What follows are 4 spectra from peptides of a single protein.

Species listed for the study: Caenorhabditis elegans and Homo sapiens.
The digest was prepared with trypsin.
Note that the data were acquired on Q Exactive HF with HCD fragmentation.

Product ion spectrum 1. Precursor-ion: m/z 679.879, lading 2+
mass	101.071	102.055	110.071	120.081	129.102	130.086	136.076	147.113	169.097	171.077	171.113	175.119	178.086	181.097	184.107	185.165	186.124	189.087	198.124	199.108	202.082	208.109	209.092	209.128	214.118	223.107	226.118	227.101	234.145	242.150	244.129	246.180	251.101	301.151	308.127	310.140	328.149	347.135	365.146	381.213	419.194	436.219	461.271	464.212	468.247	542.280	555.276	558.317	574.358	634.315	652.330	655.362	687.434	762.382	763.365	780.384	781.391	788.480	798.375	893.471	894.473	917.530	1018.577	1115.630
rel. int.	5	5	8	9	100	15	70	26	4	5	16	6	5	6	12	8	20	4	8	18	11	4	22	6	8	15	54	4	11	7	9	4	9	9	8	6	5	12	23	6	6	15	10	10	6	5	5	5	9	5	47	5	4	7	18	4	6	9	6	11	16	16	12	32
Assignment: DKPTETLLNTVK
Match confidence: 0.99
Interpreted peaks: 129.102 -> y1-H2O; 226.118 -> b2-H2O; 1115.630 -> y10; 147.113 -> y1; 917.530 -> y8; 130.086 -> y1-NH3; 1018.577 -> y9; 461.271 -> y4; 244.129 -> b2; 788.480 -> y7; 574.358 -> y5; 655.362 -> int(PTETLL); 558.317 -> y10++; 102.055 -> imm. E; 328.149 -> b6-NH3++; 542.280 -> int(PTETL); 246.180 -> y2; 687.434 -> y6; 227.101 -> b2-NH3

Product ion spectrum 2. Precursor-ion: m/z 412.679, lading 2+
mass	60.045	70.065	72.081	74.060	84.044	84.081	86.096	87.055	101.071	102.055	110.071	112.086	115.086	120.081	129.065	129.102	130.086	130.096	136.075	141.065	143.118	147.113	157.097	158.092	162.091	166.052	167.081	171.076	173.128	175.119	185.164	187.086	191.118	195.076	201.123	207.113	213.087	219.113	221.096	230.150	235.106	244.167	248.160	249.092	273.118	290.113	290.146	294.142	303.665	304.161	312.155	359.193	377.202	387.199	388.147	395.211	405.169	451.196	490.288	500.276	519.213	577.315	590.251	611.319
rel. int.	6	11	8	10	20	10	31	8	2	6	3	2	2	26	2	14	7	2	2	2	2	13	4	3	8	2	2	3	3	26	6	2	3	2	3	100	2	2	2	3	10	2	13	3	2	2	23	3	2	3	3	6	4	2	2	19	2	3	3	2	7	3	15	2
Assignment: SFANDDR
Match confidence: 0.99
Interpreted peaks: 207.113 -> a2; 120.081 -> imm. F; 175.119 -> y1; 290.146 -> y2; 590.251 -> y5; 235.106 -> b2; 87.055 -> imm. N; 519.213 -> y4; 60.045 -> a1; 158.092 -> y1-NH3; 191.118 -> int(FA-CO); 405.169 -> y3; 112.086 -> imm. R-NH3; 388.147 -> y3-NH3; 273.118 -> y2-NH3; 219.113 -> int(FA)

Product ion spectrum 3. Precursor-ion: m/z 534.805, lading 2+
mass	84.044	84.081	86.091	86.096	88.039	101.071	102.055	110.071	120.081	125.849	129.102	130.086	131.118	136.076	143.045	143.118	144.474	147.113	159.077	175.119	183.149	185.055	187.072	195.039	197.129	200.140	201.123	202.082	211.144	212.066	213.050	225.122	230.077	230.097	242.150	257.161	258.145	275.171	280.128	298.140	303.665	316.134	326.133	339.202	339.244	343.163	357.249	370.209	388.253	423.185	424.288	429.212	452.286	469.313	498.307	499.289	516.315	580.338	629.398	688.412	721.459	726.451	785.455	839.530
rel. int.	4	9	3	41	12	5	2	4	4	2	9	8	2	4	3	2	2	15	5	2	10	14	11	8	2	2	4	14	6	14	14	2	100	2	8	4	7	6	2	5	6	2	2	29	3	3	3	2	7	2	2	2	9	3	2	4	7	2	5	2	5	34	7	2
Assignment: DNLPIQIQK
Match confidence: 0.99
Interpreted peaks: 230.077 -> b2; 86.096 -> imm. L/I; 726.451 -> y6; 339.202 -> int(PIQ); 147.113 -> y1; 213.050 -> b2-NH3; 202.082 -> a2; 212.066 -> b2-H2O; 88.039 -> a1; 183.149 -> int(LP-CO); 129.102 -> y1-H2O; 452.286 -> int(LPIQ); 84.081 -> imm. K-NH3; 130.086 -> y1-NH3; 242.150 -> int(IQ); 388.253 -> y3; 258.145 -> y2-NH3; 516.315 -> y4; 275.171 -> y2; 211.144 -> int(LP); 629.398 -> y5; 101.071 -> imm. Q; 499.289 -> y4-NH3; 257.161 -> y2-H2O; 84.044 -> imm. Q-NH3; 343.163 -> b3; 326.133 -> b3-NH3; 370.209 -> int(QIQ); 423.185 -> b4-NH3; 839.530 -> y7

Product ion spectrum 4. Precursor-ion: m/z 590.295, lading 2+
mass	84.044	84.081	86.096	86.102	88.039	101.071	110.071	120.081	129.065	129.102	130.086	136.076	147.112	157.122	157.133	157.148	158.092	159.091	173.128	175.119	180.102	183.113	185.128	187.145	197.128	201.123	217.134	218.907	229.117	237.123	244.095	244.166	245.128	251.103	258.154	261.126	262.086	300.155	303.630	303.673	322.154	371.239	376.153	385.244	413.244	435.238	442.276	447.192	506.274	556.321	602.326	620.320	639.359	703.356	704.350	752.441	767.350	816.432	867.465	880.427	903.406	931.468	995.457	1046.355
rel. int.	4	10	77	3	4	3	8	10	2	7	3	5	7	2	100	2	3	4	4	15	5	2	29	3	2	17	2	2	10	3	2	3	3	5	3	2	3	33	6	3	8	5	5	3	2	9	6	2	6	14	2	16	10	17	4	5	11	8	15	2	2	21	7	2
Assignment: AIDLM[+15.9949]NALM[+15.9949]R
Match confidence: 0.99
Interpreted peaks: 157.133 -> a2; 86.096 -> imm. L/I; 300.155 -> b3; 185.128 -> b2; 931.468 -> y8-CH4SO; 201.123 -> int(ID-CO); 703.356 -> y6-CH4SO; 620.320 -> y5; 175.119 -> y1; 556.321 -> y5-CH4SO; 767.350 -> y6; 229.117 -> int(ID); 435.238 -> y3; 322.154 -> y2; 995.457 -> y8; 506.274 -> y4; 442.276 -> y4-CH4SO; 376.153 -> int(DLM[+15.9949]); 371.239 -> y3-CH4SO; 88.039 -> imm. D; 262.086 -> int(M[+15.9949]N); 258.154 -> y2-CH4SO; 158.092 -> y1-NH3; 261.126 -> int(LM[+15.9949])

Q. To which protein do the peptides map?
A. Spermatid perinuclear RNA-binding protein (STRBP, Q96SI9, Homo sapiens).

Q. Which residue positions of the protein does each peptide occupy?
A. SFANDDR (6-12), DKPTETLLNTVK (111-122), DNLPIQIQK (123-131), AIDLMNALMR (385-394).

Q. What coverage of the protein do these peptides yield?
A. The coverage comes to 38 of 672 residues, or 6%.